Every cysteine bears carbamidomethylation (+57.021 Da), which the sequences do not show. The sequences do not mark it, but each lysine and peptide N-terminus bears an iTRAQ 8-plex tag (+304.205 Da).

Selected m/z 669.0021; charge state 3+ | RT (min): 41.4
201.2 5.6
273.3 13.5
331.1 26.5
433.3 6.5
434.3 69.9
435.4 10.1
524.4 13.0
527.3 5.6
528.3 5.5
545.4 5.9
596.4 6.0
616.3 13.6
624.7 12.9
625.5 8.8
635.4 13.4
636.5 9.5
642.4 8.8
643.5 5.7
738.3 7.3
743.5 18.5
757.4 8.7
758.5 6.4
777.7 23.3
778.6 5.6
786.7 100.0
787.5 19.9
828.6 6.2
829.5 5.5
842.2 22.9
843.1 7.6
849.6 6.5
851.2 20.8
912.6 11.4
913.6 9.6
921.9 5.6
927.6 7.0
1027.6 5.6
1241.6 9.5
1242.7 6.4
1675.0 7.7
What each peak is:
ion	m/z
y4	545.4
y4²⁺	273.3
y10²⁺	624.7
y12²⁺	738.3
y13²⁺	786.7
b1	434.3
b4	757.4
b5	828.6
b12	1675.0
y4-H2O	527.3
y5-H2O	642.4
y2 or y5²⁺	331.1
y13-H2O²⁺ or y13-NH3²⁺	777.7
b1 M+1	435.4
Top candidate: EPPEAIW[Dioxidation]ADDVDRR (tentative)
Neutral mass: 2003.984 Da

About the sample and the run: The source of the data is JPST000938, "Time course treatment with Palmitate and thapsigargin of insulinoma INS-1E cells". The sample originates from Rattus rattus. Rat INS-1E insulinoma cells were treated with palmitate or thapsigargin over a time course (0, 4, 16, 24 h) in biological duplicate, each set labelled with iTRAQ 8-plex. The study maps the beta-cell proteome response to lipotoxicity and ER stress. The sample: material: INS-1E insulinoma cells; strain: INS-1E. Protease for the digest: trypsin. Mass spectrometer LTQ Orbitrap Velos, fragmentation CID. MS2 resolution: low (0.5 m/z tolerance).